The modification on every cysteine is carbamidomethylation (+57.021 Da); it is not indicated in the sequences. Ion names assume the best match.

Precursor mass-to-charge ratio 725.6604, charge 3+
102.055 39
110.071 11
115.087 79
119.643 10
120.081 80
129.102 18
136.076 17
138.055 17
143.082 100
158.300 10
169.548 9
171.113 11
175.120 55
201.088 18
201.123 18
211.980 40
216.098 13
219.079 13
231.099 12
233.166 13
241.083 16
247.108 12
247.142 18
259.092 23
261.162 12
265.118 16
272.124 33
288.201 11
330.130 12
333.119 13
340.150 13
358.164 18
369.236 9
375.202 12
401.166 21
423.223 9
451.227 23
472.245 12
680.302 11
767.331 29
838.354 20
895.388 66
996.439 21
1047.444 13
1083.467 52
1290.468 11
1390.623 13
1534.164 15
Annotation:
175.120 → y1
451.227 → y3
680.302 → y5
767.331 → y6
838.354 → y7
895.388 → y8
996.439 → y9
1083.467 → y10
143.082 → b2
272.124 → b3
401.166 → b4
1390.623 → b14-18
115.087 → a2
201.088 → internal AE
216.098 → internal GAS
219.079 → internal AM(+15.99)
231.099 → internal EE-28
233.166 → internal FL-28
241.083 → internal EE-18
247.142 → internal VF
259.092 → internal EE
261.162 → internal FL
330.130 → internal AEE
375.202 → internal FLN
102.055 → immonium E
120.081 → immonium F
Likeliest peptide: AAEEVFLNAM(+15.99)STGASNDFER (very strong, 99%)
Modified residues: oxidation on M10; Elemental formula: C91H139N25O35S; Monoisotopic mass: 2173.9586 Da; Mass error: +0.3 ppm; Intensity explained: 72%; Bond coverage: 11 of 19; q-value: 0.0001; Protein's organism: Cupriavidus necator

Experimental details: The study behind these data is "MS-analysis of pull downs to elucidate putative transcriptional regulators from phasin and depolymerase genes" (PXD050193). Species of origin: Cupriavidus necator H16. Sample details: strain: Re2058/pCB113 (derived from H16); material: promoter pull-down eluate from crude protein extract; medium: mineral salts medium with canola oil and urea; treatment: promoter DNA pull-down. Proteolytic enzyme: trypsin. Which instrument? Q Exactive HF. Note that fragments of known charge are reported as if singly charged.